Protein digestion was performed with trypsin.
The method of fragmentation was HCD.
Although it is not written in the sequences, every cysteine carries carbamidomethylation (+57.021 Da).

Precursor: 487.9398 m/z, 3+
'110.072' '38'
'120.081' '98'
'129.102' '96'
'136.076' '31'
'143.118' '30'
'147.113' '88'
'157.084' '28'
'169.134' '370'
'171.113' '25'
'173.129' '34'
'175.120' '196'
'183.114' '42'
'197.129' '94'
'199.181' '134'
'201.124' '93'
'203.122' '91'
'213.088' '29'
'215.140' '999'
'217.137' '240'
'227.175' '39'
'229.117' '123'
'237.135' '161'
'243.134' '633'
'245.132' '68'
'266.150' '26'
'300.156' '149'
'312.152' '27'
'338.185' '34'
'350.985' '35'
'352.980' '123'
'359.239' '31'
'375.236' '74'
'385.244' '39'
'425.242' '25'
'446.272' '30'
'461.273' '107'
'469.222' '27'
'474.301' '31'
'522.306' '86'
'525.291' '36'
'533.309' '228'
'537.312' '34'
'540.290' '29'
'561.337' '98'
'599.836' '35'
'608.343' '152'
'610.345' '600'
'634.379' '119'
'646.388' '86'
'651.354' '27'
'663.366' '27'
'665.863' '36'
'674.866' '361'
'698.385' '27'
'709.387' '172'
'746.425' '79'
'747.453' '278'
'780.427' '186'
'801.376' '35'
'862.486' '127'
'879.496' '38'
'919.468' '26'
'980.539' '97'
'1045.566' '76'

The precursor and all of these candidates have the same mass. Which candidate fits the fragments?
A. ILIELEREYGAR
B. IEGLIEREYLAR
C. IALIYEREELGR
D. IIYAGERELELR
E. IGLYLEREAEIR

IEGLIEREYLAR, option B. Per candidate, the matched b and y ions number 3 for A, 9 for B, 2 for C, 5 for D and 4 for E.

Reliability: secure
Fragment ions: Imm-Y at 136.076; internal GL-CO at 143.118; internal GL at 171.113; y1+ at 175.120; internal LI-CO at 199.181; a2+ at 215.140; internal LI at 227.175; b2+ at 243.134; b3+ at 300.156; y3+ at 359.239; y4+ at 522.306; y8++ at 525.291; y10++ at 610.345; y5+ at 651.354; y11-H2O++ at 665.863; y11++ at 674.866; y7-NH3+ at 919.468